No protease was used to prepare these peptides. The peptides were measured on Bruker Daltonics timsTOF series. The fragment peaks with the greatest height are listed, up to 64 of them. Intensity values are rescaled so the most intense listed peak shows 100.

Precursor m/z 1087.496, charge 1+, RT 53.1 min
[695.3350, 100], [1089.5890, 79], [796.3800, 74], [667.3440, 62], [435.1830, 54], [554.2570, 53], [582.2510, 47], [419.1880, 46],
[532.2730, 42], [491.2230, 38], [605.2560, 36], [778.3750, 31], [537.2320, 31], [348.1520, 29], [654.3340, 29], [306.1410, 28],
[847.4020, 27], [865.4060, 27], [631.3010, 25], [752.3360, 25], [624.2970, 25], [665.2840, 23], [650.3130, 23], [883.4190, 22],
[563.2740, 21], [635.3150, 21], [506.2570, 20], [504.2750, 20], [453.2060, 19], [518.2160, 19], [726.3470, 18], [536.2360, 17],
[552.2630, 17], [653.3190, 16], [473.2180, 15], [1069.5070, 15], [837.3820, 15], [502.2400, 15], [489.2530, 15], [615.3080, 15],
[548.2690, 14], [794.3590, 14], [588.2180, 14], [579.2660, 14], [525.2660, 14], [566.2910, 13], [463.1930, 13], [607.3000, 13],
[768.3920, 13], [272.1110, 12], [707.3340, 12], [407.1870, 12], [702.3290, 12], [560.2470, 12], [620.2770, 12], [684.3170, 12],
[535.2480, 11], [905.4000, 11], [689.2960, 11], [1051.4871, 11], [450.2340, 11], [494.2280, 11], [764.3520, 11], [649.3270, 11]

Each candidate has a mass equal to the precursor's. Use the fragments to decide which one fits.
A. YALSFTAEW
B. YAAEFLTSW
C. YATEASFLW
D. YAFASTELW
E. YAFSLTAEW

B (YAAEFLTSW). Matching b and y ions: 2 for A, 8 for B, 4 for C, 4 for D and 1 for E.

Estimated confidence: almost certain
Annotated peaks:
b6: 695.34
b7: 796.38
a6: 667.34
b4: 435.18
a5: 554.26
b5: 582.25
AAEF internal: 419.19
b7-H2O: 778.38
AEF internal: 348.15
b3: 306.14
b8-H2O: 865.41
b8: 883.42
y5-H2O: 635.32
y4: 506.26
y5: 653.32
a7: 768.39
a4: 407.19
y6-H2O: 764.35